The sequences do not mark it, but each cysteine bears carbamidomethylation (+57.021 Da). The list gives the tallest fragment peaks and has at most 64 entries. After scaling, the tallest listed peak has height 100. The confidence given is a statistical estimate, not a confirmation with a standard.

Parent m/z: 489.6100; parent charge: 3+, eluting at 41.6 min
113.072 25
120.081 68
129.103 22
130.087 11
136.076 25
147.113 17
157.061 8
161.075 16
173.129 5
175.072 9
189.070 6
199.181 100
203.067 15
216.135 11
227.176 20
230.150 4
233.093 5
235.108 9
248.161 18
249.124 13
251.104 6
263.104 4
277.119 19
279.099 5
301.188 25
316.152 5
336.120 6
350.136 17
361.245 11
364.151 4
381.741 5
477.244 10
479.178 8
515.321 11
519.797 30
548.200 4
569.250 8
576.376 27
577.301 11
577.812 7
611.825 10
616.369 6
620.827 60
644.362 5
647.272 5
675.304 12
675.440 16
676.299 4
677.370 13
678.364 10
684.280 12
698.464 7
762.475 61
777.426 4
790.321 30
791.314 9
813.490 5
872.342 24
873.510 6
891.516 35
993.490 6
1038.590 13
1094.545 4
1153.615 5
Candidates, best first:
* IISDFESVSKITK (very strong, 99%)
Modifications: none
Formula: C66H111N15O22
Calculated monoisotopic mass: 1465.8028 Da
Species: Homo sapiens
Precursor neutral mass: 1465.808 Da
Order not fixed by the main ion series: S9-K10
Annotated peaks:
y1: 147.11
y2: 248.16
y3: 361.25
y5: 576.38
y6: 675.44
y7: 762.48
y7^2+: 381.74
y8: 891.52
y9: 1038.59
y9^2+: 519.80
y10: 1153.62
y11^2+: 620.83
y12^2+: 677.37
b2: 227.18
y1-H2O: 129.10
y1-NH3: 130.09
y2-H2O: 230.15
y8-H2O: 873.51
y11-H2O^2+: 611.83
a2: 199.18
int SD-CO: 175.07
int SD: 203.07
int SK: 216.14
int DF-CO: 235.11
int FE-CO: 249.12
int DF: 263.10
int FE: 277.12
int ISD: 316.15
int SDF: 350.14
int FES: 364.15
int SDFE: 479.18
Imm-F: 120.08

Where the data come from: Taxonomy: Homo sapiens. Fragmentation: HCD.